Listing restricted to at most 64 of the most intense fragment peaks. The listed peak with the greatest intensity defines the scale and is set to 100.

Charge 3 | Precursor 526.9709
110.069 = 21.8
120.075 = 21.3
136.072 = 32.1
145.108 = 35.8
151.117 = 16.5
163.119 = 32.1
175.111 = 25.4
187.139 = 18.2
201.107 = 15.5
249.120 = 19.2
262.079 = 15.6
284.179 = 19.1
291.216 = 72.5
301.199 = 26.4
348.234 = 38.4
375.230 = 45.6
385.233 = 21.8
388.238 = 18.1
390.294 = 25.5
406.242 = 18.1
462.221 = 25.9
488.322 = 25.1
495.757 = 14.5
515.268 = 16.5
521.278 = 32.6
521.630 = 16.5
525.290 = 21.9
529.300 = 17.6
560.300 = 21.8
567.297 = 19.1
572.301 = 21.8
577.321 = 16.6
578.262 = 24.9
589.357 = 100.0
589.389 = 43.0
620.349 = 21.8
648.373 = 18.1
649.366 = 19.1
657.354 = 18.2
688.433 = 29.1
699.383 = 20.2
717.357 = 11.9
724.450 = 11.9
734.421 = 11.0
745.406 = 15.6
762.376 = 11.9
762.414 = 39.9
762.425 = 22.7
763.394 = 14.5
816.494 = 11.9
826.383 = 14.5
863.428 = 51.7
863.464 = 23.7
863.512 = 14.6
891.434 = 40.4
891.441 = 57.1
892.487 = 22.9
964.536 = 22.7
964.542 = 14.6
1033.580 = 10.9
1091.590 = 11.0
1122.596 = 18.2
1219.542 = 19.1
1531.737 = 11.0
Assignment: (itraq4)-REFANEVTLLSR
Match probability: 90%
PTMs: an iTRAQ 4-plex tag on the N-terminus
Molecular formula: C66[13C]3H115N20[15N]O21
Calculated mass: 1577.8647 Da
Precursor mass error: +16.5 ppm
Share of listed intensity explained: 27%
Bond coverage: 6 of 11
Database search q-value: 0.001
Observed mass: 1577.891 Da
Order not shown by the fragments: R1-F3, A4-N5, L10-R12
Peak annotations:
cleaved tag 145.108
y3 375.230
y4 488.322
b7^2 495.757
precursor-NH3^3 521.278
b3-NH3 560.300
b3 577.321
y5 589.357
y6 688.433
b5 762.414
b6 891.441

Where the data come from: Species of origin: Arabidopsis thaliana. Conditions of this sample: material: root; fraction: SCX fraction 48. Digested with trypsin. Tandem mass spectra were obtained on TripleTOF 5600.